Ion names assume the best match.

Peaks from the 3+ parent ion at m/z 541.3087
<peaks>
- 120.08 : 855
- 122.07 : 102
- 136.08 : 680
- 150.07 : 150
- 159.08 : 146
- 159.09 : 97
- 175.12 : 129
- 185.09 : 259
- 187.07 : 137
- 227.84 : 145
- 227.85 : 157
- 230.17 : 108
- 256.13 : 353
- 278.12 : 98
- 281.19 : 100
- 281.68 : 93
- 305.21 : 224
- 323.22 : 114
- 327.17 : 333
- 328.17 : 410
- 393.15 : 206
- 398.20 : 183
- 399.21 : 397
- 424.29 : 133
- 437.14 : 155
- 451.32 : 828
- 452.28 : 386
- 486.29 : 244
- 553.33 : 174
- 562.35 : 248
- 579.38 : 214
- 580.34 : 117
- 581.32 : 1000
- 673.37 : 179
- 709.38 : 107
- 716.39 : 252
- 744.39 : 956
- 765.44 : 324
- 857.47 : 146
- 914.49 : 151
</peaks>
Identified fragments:
mz,ion
451.32,y1
579.38,y2
765.44,y4
452.28,b1
581.32,b2
744.39,b3
857.47,b4
914.49,b5
562.35,y2-NH3
281.68,y2-NH3++
424.29,a1
553.33,a2
716.39,a3
159.08,internal GE-CO
187.07,internal GE
120.08,immonium F
136.08,immonium Y
305.21,cleaved tag
Best hit: [+304.2071]-FEYIGEQK[+304.2071], 99%
Molecular formula: C63[13C]14H118N12[15N]4O21 | Precursor error: +2.1 ppm | Share of listed intensity explained: 63% | Bonds covered: 7 of 7 | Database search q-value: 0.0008 | Protein match: SH3 domain-containing protein 19 (SH3D19, Q5HYK7) | Species: Homo sapiens

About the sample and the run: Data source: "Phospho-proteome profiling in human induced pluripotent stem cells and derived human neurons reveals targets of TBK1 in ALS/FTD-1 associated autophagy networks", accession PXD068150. The sample originates from Homo sapiens. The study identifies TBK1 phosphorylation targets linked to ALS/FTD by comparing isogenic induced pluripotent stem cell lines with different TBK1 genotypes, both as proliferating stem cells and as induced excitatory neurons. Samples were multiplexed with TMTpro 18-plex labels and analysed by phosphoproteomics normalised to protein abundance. Recorded for this sample: method: TMTpro 18-plex, Orbitrap HCD MS2. Protease for the digest: trypsin. The spectra were recorded with HCD fragmentation.